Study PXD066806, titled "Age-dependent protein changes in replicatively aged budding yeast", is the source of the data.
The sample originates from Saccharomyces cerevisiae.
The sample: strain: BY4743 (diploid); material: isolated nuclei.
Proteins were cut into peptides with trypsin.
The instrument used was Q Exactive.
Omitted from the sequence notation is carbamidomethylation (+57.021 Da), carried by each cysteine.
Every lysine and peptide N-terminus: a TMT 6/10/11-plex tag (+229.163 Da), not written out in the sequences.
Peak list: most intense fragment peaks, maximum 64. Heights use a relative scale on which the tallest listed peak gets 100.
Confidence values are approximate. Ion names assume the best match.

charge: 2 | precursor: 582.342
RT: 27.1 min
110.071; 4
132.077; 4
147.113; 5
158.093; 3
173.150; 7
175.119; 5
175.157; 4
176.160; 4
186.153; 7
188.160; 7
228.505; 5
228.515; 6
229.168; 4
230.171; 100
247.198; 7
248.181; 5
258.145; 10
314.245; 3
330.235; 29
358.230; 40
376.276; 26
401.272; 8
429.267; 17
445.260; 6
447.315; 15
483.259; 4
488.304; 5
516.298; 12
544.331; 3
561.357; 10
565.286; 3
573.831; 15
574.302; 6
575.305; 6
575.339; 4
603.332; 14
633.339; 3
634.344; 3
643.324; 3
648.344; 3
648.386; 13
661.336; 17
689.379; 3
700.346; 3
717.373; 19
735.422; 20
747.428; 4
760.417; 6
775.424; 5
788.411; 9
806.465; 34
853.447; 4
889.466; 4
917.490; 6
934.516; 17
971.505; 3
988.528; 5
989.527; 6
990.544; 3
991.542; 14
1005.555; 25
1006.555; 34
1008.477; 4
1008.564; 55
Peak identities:
ion	m/z
cleaved tag	230.171
a1	330.235
b1	358.230
y1	376.276
a2	401.272
b2	429.267
y2	447.315
a3	488.304
b3	516.298
y3-17	544.331
y3	561.357
parent-17^2	573.831
a4	575.339
b4	603.332
y4	648.386
a5	689.379
b5-17	700.346
b5	717.373
y5	735.422
a6	760.417
b6	788.411
y6	806.465
Best match: QASSNAK 0.99
PTMs: only the fixed ones
Calculated mass: 1162.6712 Da
Explained intensity: 55%
Neutral mass: 1162.669 Da